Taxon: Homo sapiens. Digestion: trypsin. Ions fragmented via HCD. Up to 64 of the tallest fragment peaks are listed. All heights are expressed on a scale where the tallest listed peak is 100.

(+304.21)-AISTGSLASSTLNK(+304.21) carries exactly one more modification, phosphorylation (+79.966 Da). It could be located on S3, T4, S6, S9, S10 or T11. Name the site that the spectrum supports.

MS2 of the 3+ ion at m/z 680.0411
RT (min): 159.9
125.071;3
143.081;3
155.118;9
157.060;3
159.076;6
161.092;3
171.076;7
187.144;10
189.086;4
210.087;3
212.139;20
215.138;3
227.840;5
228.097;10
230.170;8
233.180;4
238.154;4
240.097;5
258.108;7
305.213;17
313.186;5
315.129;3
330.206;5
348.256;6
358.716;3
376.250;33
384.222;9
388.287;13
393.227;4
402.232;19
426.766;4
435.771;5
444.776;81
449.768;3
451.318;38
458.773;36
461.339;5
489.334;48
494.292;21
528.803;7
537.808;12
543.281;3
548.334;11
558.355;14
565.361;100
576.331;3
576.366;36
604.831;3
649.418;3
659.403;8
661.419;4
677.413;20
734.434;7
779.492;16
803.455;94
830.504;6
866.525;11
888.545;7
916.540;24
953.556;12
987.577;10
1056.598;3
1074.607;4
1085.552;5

Compatible with b4 at 677.413 and b5 at 734.434: S6. Not compatible: T4. b3 at 576.366, b4 at 677.413 and b5 at 734.434: consistent with S6, not with S3. The assignment to S6 agrees with y6 at 953.556 and b8 at 1085.552, while the assignment to S9 does not. The site is S6: (+304.21)-AISTGS(+79.97)LASSTLNK(+304.21).

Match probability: 99%
Annotation:
159.076 internal TG
161.092 internal ST-CO
171.076 internal ST-H2O
187.144 internal TL-CO
189.086 internal ST
215.138 internal TL
305.213 intact tag
348.256 a1
376.250 b1
451.318 y1
461.339 a2
489.334 b2
548.334 y2-NH3
558.355 b3-H2O
565.361 y2
576.366 b3
649.418 a4
659.403 b4-H2O
661.419 y3-NH3
677.413 b4
734.434 b5
779.492 y4
803.455 b6-H3PO4
866.525 y5
916.540 b7-H3PO4
953.556 y6
987.577 b8-H3PO4
1074.607 b9-H3PO4
1085.552 b8